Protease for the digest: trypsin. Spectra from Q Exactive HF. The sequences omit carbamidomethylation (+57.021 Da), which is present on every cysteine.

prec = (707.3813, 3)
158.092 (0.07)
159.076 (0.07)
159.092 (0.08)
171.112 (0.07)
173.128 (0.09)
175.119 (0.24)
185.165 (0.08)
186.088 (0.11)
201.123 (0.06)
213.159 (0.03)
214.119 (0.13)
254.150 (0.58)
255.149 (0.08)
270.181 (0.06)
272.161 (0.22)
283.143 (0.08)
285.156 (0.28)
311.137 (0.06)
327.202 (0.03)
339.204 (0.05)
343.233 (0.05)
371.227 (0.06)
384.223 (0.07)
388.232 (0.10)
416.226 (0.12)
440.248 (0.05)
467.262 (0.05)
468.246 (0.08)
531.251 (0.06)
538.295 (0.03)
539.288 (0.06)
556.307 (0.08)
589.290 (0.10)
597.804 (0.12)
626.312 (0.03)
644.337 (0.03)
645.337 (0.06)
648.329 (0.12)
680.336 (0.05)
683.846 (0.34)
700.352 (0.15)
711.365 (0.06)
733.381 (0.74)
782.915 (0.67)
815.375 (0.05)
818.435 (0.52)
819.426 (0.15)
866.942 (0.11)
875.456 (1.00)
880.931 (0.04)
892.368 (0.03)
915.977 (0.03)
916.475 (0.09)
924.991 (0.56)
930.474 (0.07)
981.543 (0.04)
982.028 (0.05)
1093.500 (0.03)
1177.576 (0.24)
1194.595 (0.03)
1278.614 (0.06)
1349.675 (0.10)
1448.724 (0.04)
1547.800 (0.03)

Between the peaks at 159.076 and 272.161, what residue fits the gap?
They sit 113.085 apart, and that matches leucine or isoleucine (L/I) (residue mass 113.084).

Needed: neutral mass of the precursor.
In daltons, 2119.122, from (m/z − 1.00728) × 3.

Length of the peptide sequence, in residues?
Number of residues: 19.

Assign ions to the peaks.
175.119	y1
388.232	y3
680.336	y5
1194.595	y9
597.804	y9^2
648.329	y10^2
683.846	y11^2
733.381	y12^2
782.915	y13^2
818.435	y14^2
875.456	y15^2
924.991	y16^2
159.076	b2
272.161	b3
371.227	b4
556.307	b6
158.092	y1-NH3
1177.576	y9-NH3
589.290	y9-NH3^2
1278.614	y10-NH3
1448.724	y12-NH3
1547.800	y13-NH3
915.977	y16-H2O^2
916.475	y16-NH3^2
254.150	b3-H2O
467.262	b5-H2O
468.246	b5-NH3
538.295	b6-H2O
343.233	a4
171.112	AV internal
173.128	SI-CO internal
185.165	IV-CO internal
186.088	NA internal
201.123	SI internal
213.159	IV internal
214.119	VN internal
270.181	AVV internal
285.156	VNA internal
327.202	IVN internal
384.223	VNAV internal

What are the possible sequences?
ASIVNAVVATPFNRYENVR [0.99]

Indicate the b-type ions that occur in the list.
b2, b3, b4 and b6.

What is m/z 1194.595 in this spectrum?
m/z 1194.595: y9, the last 9 residues (PFNRYENVR), charge 1+.